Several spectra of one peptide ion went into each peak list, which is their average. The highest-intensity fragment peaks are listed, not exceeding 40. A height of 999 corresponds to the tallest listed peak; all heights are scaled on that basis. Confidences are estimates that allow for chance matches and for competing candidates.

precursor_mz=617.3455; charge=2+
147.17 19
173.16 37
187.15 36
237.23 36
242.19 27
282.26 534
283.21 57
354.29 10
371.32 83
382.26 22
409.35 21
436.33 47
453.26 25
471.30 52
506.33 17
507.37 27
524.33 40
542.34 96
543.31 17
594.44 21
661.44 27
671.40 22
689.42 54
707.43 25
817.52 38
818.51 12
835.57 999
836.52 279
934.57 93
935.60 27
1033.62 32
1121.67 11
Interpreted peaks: 147.17 = y1+ +K | 436.33 = y4+ +AAF | 507.37 = y5+ +A | 594.44 = y6+ +S | 835.57 = y9+ +PGS | 934.57 = y10+ +V | 1033.62 = y11+ +V | 817.52 = y9-H2O+ | 409.35 = y9-H2O++ | 282.26 = b3-H2O+ | 382.26 = b4-NH3+ | 173.16 = a2+ | 371.32 = a4+ | 836.52 = y9+ isotope | 935.60 = y10+ isotope
Match: ISVVPGSSAAAFK (0.99)
Mods: none
Calculated monoisotopic mass: 1232.6765 Da
Explained intensity: 80%

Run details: The material is from Zea mays. Fragmentation: HCD. Fragment tolerance: 0.5 m/z.